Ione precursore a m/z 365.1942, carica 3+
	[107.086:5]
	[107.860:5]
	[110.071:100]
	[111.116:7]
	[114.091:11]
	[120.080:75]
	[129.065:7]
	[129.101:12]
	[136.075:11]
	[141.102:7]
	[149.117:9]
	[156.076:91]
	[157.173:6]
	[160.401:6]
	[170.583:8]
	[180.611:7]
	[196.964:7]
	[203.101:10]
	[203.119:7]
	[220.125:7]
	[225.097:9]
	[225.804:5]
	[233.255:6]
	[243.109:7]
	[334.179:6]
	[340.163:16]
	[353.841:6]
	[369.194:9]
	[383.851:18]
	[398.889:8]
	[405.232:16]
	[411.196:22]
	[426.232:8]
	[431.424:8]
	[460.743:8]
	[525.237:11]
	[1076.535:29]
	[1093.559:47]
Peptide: NQPIAM(+15.99)LYK
Posterior probability: 80%
Other possibilities: none found
Neutral mass: 1092.561 Da
Peak assignments:
129.101  y1-H2O
136.075  imm Y
225.097  b2-H2O
243.109  b2
340.163  b3
369.194  y6-NH3²⁺
426.232  y7²⁺

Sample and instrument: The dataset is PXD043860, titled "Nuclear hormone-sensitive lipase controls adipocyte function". Sample from Homo sapiens. S-trap trypsin digestion overnight; nanoLC-MS/MS on UltiMate 3000 with C18 column, 60 min gradient; Q Exactive Plus data-dependent acquisition, top 10 HCD, Orbitrap MS1 70000 and MS2 17500 resolution. Enzyme used for proteolysis: trypsin. Peaks come from MaxQuant's processed lists, in which most multiply charged fragments are given as 1+.